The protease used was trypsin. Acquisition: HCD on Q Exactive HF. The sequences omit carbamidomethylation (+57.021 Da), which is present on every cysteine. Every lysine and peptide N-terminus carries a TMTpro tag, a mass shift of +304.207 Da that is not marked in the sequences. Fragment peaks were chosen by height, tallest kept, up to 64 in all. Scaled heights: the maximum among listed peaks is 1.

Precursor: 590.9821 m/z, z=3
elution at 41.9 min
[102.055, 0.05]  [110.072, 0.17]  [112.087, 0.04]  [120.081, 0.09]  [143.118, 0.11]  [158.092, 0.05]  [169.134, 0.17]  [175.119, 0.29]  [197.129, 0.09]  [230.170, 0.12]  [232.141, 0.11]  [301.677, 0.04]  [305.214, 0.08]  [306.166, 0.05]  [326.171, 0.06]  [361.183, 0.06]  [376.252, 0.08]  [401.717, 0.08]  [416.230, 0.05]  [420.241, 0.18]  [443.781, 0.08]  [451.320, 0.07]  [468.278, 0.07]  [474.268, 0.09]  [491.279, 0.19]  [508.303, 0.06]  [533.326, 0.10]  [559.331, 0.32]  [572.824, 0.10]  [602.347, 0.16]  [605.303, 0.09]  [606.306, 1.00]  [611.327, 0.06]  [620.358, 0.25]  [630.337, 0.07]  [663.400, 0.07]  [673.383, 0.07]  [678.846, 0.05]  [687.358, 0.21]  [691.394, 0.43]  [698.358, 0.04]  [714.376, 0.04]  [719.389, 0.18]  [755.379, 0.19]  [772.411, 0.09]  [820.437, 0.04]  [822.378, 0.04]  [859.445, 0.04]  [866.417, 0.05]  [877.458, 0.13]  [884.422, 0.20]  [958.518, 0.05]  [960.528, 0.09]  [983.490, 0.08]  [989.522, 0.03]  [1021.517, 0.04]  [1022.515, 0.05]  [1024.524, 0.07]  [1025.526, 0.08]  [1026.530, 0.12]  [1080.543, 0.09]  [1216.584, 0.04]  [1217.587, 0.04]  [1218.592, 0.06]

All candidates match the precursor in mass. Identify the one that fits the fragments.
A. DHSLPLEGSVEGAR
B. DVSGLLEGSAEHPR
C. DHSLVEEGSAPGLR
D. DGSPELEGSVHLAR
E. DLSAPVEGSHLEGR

E, that is, DLSAPVEGSHLEGR. The counts of b and y ions that match are 2 for A, 2 for B, 2 for C, 3 for D and 15 for E.

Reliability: almost certain
Peak identities: 102.055 Imm-E | 110.072 Imm-H | 112.087 Imm-R-NH3 | 158.092 y1-NH3 | 175.119 y1 | 232.141 y2 | 305.214 whole tag | 306.166 y5^2 | 326.171 internal PVE | 361.183 y3 | 420.241 b1 | 474.268 y4 | 533.326 b2 | 602.347 b3-H2O | 611.327 y5 | 620.358 b3 | 663.400 a4 | 673.383 b4-H2O | 691.394 b4 | 698.358 y6 | 755.379 y7 | 866.417 y8-H2O | 884.422 y8 | 983.490 y9 | 1080.543 y10
Probable co-eluting peptide: ADDLTGINDEEHAAKR [z=4] - 491.279 b2 | 606.306 b3 | 719.389 b4 | 820.437 b5 | 877.458 b6